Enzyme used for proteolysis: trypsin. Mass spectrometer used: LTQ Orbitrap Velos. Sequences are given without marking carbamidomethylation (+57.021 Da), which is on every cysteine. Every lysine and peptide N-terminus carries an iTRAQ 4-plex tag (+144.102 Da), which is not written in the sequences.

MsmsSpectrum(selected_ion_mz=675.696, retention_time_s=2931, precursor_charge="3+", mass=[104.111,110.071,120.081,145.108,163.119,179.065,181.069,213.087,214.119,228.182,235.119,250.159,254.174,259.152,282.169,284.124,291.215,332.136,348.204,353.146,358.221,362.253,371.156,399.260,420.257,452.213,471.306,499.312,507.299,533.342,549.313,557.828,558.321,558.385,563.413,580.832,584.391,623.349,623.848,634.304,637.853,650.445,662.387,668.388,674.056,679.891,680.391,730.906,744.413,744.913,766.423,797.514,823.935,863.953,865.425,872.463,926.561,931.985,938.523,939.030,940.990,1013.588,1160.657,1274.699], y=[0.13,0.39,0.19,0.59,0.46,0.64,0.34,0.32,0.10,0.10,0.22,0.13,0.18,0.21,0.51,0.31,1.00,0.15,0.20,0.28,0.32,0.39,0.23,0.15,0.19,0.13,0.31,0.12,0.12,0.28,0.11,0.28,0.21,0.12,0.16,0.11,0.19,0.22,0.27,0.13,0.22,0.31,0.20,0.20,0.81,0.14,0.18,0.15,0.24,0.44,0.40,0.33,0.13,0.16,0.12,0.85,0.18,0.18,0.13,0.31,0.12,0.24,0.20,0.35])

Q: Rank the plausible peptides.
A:
  HPDASVNFSEFSKK - 99%

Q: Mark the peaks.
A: y1 (291.215), y13(2+) (872.463), intact tag (145.108), b1 (282.169), y11(2+) (766.423), imm H (110.071), y8 (1274.699), y4 (797.514), y3 (650.445), int PDA (284.124), y6 (1013.588), int PDAS (371.156), y8(2+) (637.853), y7 (1160.657), imm F (120.081), a1 (254.174), y5 (926.561), y13-NH3(2+) (863.953), y2 (563.413), y10(2+) (730.906), y4(2+) (399.260), b5-H2O (634.304), y12(2+) (823.935), y6(2+) (507.299), b7 (865.425), y7(2+) (580.832)

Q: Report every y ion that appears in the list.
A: y1, y2, y3, y4, y5, y6, y7, y8, y10, y11, y12 and y13.

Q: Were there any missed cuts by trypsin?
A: 1 left uncut: after K13.

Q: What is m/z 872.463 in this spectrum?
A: The ion y13(2+) gives the peak at m/z 872.463; it corresponds to the last 13 residues (PDASVNFSEFSKK), charge 2+.

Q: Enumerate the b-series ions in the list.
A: b1 and b7.